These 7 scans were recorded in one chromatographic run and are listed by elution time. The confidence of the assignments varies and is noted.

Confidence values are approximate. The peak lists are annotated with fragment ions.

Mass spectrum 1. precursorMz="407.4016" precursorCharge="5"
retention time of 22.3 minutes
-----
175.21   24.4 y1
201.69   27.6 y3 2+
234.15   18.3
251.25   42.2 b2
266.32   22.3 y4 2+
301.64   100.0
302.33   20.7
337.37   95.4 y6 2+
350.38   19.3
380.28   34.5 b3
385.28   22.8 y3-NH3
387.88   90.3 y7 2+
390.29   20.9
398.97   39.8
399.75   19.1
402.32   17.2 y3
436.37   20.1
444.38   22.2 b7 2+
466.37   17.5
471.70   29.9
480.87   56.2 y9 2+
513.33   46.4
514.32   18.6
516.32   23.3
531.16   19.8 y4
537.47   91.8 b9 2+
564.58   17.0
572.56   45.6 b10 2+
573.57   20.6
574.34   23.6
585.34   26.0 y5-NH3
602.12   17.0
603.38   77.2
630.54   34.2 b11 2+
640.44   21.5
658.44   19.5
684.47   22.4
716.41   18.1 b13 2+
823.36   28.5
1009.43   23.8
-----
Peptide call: LHELEAH(cam)ADADTAAEARR (45%); else LHELE(cam)AHADADTAAEARR (15%); else (cam)-LHELEAHADADTAAEARR (5%); else other (35%)
Same sequence; the site is what is uncertain.

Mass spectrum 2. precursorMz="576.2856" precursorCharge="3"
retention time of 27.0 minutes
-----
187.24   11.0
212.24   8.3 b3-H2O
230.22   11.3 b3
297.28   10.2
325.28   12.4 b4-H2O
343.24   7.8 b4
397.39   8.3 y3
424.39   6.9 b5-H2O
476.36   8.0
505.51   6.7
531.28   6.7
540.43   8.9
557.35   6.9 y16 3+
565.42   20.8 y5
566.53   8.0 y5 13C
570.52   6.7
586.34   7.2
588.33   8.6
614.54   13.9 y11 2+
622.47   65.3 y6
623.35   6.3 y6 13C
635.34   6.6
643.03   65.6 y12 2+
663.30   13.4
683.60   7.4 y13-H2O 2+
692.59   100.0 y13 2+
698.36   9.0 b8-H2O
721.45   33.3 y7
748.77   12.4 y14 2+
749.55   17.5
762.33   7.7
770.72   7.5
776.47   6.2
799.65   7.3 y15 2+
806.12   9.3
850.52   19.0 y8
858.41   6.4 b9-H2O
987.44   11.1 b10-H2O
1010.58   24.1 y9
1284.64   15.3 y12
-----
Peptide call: GATIVGGC(cam)C(cam)EVGPAHIK with an M+1 precursor (99%)
Matched intensity: 77%

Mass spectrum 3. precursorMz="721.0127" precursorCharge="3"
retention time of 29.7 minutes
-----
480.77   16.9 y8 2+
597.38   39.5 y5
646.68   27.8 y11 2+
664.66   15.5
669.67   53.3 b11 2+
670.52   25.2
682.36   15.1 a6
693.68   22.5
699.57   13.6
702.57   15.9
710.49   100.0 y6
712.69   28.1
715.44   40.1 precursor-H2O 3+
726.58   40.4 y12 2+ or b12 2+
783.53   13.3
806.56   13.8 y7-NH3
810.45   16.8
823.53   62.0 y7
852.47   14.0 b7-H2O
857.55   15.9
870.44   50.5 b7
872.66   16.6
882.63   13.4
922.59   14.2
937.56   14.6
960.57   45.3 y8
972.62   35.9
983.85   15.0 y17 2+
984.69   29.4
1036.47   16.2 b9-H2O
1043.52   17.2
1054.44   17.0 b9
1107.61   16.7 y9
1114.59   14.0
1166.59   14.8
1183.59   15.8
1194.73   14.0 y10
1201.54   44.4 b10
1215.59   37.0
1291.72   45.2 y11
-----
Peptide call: H(cam)GEESLC(cam)PSFHIIGEHVR (30%); else (cam)-HGEESLC(cam)PSFHIIGEHVR (20%); else HGEE(cam)SLC(cam)PSFHIIGEHVR (10%); else HGE(cam)ESLC(cam)PSFHIIGEHVR (10%); else other (30%)
Same sequence; the site is what is uncertain.

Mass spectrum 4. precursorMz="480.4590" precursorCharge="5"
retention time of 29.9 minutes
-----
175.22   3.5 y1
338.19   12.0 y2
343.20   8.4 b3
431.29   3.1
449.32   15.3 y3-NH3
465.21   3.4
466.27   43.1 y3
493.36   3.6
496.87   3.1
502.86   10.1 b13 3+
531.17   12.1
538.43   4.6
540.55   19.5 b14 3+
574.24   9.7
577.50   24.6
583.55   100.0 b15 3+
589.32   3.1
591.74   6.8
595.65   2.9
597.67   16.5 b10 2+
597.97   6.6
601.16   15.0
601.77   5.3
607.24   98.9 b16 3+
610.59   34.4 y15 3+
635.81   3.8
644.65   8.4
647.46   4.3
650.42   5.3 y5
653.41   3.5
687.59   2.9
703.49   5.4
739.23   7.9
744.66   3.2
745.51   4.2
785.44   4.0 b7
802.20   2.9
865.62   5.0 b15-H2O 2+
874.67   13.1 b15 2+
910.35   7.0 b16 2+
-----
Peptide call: ARDPETDRPRPTLIEAIQYR with an M+1 precursor (99%)
Matched intensity: 72%

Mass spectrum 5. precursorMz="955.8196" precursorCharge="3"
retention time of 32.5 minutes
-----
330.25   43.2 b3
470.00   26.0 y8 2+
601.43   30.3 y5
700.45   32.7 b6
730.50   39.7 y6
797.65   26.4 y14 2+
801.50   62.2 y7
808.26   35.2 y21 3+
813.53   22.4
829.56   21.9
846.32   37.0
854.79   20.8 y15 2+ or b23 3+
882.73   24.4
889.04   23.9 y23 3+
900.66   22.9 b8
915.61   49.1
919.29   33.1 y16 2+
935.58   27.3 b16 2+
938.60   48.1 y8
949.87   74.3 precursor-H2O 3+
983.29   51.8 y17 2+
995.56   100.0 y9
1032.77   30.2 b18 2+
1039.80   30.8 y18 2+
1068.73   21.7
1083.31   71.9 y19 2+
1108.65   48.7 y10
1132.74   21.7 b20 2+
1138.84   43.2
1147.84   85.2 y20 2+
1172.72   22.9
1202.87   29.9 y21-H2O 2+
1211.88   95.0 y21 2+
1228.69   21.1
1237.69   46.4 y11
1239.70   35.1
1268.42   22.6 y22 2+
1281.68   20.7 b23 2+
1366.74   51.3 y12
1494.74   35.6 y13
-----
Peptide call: AEEIKESLKQDVQEELGHAEQLGQR with an M+1 precursor (99%)
Matched intensity: 81%

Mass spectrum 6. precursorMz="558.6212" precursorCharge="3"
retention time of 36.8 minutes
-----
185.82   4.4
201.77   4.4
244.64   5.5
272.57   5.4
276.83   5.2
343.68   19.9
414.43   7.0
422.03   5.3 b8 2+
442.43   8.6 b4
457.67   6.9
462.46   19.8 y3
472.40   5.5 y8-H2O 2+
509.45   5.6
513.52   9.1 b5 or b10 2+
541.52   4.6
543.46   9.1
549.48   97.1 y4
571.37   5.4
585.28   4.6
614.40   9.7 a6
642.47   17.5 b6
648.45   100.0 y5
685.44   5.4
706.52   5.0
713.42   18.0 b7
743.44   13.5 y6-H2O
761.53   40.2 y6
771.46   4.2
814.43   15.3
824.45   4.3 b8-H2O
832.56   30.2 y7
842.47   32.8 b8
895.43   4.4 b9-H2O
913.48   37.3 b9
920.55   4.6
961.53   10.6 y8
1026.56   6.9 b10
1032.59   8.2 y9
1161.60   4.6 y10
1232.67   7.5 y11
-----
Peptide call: (cam)-VADVAEAEALVSWTR (55%); else VAD(cam)VAEAEALVSWTR (15%); else other (30%)
Same sequence; the site is what is uncertain.

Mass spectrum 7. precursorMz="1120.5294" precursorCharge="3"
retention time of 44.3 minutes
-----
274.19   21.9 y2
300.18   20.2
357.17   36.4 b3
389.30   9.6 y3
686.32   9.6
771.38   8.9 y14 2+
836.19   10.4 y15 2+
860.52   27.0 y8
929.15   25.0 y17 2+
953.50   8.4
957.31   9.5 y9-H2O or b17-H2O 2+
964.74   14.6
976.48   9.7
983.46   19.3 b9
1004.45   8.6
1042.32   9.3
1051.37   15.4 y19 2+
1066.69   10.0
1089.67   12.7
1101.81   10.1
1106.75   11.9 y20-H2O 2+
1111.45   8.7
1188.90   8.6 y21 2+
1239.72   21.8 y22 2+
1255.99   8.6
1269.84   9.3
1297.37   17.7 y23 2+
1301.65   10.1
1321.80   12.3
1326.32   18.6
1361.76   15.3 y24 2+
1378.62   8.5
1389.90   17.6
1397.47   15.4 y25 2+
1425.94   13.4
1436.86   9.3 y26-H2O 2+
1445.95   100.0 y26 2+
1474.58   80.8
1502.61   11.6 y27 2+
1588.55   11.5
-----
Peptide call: (cam)-ALDLPAEDTFEEDADELRALLDEGAVDDVR (45%); else ALD(cam)LPAEDTFEEDADELRALLDEGAVDDVR (20%); else ALDLPAE(cam)DTFEEDADELRALLDEGAVDDVR (5%); else other (30%)
Same sequence; the site is what is uncertain.

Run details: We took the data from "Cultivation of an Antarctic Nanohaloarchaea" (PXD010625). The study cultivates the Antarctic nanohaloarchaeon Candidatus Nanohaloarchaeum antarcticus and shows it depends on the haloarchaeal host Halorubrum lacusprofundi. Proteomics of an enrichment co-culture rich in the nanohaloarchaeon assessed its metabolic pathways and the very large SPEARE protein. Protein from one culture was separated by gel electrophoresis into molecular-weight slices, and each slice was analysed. Conditions of this sample: run type: fraction series; organism: Candidatus Nanohaloarchaeum antarcticus with Halorubrum lacusprofundi (enrichment co-culture); material: cells (whole cell protein extract); extract: SDS-PAGE gel slice, in-gel trypsin digest; fraction: gel slice below 52 kDa. For digestion, trypsin was used. Instrument: Orbitrap Fusion Lumos. Expect fragment mass errors of up to 0.5 m/z.